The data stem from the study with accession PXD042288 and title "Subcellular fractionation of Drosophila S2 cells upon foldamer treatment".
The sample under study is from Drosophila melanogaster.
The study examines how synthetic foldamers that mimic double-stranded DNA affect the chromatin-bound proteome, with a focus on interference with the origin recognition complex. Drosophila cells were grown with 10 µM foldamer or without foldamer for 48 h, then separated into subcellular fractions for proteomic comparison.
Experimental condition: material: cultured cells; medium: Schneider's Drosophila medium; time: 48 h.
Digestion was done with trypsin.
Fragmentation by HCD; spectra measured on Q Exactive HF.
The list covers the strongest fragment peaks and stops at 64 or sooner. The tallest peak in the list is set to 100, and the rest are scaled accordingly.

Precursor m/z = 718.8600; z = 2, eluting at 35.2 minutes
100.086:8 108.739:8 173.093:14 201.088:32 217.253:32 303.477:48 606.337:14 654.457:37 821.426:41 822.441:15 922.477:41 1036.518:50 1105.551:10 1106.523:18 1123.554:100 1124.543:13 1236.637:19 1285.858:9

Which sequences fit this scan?
AEISNTTNGQVFR
ID confidence: 99%
Other candidates: none in contention

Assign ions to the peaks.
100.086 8 n/a
108.739 8 n/a
173.093 14 a2
201.088 32 b2
217.253 32 n/a
303.477 48 n/a
606.337 14 y5
654.457 37 n/a
821.426 41 y7
822.441 15 n/a
922.477 41 y8
1036.518 50 y9
1105.551 10 y10-18
1106.523 18 y10-17
1123.554 100 y10
1124.543 13 n/a
1236.637 19 y11
1285.858 9 n/a

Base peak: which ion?
m/z 1123.554 is due to y10, that is, the last 10 residues (SNTTNGQVFR), charge 1+.